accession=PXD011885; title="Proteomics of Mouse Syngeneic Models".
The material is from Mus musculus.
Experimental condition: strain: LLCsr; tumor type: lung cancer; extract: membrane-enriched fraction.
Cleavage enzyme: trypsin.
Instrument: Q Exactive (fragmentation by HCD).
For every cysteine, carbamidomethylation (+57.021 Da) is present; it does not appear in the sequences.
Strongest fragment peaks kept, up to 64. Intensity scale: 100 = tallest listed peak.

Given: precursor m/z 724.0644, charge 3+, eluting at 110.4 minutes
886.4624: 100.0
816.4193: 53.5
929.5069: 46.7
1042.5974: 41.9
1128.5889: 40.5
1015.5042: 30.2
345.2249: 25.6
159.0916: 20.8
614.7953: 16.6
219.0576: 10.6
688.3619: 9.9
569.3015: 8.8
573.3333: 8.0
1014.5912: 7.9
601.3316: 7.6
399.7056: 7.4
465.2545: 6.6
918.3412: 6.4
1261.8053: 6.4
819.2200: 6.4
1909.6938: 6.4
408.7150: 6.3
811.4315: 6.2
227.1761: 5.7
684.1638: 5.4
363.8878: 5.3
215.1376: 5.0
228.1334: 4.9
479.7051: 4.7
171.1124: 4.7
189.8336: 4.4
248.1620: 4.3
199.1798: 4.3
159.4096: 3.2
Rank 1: RETTISQLLIEPTDLDIGR (99%)
Formula: C93H160N26O33
Calculated monoisotopic mass: 2169.1641 Da
Precursor mass error: +3.3 ppm
Explained intensity: 77%
From protein: Kin of IRRE-like protein 1 (Kirrel1, Q80W68)
Residues: 210-228
Organism: Mus musculus
Residues the ladder does not order: R1-I5, P12-D14, L15-D16, I17-R19
Peak labels: 171.1124: int(IG) | 199.1798: int(LL-CO) | 215.1376: int(TI) | 227.1761: int(LL) | 345.2249: y3 | 399.7056: b7-H2O 2+ | 408.7150: b7 2+ | 465.2545: b8 2+ | 573.3333: y5 | 601.3316: b5 | 688.3619: b6 | 816.4193: b7 | 886.4624: y8 | 929.5069: b8 | 1014.5912: a9 | 1015.5042: y9 | 1042.5974: b9 | 1128.5889: y10